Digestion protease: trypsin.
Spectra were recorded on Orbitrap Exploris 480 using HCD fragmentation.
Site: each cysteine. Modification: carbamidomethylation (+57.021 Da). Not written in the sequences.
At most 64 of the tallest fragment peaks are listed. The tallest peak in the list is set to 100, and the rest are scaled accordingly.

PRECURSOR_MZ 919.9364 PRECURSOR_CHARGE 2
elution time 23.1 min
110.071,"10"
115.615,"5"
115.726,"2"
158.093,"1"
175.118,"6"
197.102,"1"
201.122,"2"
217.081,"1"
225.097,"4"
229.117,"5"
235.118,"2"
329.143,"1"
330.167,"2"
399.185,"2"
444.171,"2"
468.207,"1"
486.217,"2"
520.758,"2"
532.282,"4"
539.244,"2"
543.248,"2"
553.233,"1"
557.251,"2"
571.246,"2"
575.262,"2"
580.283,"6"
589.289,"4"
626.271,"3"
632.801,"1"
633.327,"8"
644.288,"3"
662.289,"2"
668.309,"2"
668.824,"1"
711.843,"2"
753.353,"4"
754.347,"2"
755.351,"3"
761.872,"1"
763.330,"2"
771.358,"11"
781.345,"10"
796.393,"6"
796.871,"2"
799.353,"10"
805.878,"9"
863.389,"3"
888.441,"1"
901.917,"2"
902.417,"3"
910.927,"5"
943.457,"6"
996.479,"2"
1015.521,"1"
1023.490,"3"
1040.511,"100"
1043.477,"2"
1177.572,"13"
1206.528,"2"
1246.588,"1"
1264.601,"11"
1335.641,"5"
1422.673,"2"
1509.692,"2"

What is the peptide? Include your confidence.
{"LDTSSASHPFYTGAQTR": "99%"}

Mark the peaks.
| m/z | ion |
|---|---|
| 110.07 | H immonium |
| 158.09 | y1-NH3 |
| 175.12 | y1 |
| 197.10 | int(SH-CO) |
| 201.12 | a2 |
| 217.08 | int(DT) |
| 225.10 | int(SH) |
| 229.12 | b2 |
| 235.12 | int(HP) |
| 330.17 | b3 |
| 399.19 | b4-H2O |
| 486.22 | b5-H2O |
| 520.76 | y9++ |
| 532.28 | y5 |
| 557.25 | b6-H2O |
| 575.26 | b6 |
| 580.28 | y10-H2O++ |
| 589.29 | y10++ |
| 632.80 | y11++ |
| 633.33 | y6 |
| 644.29 | b7-H2O |
| 662.29 | b7 |
| 711.84 | y13++ |
| 755.35 | y14++ |
| 771.36 | a8 |
| 781.35 | b8-H2O |
| 796.39 | y7 |
| 796.87 | y15-H2O++ |
| 799.35 | b8 |
| 805.88 | y15++ |
| 863.39 | y16++ |
| 910.93 | precursor-H2O++ |
| 943.46 | y8 |
| 1023.49 | y9-NH3 |
| 1040.51 | y9 |
| 1043.48 | b10 |
| 1177.57 | y10 |
| 1206.53 | b11 |
| 1246.59 | y11-H2O |
| 1264.60 | y11 |
| 1335.64 | y12 |
| 1422.67 | y13 |
| 1509.69 | y14 |

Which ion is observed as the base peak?
The signal at m/z 1040.511 corresponds to y9, namely the last 9 residues (PFYTGAQTR), charge 1+.

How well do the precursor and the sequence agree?
Calc. m/z 919.9370, error -0.7 ppm.

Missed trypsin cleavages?
Missed sites: 0.

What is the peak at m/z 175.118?
Peak at m/z 175.118, assigned y1: the last residue (R), charge 1+.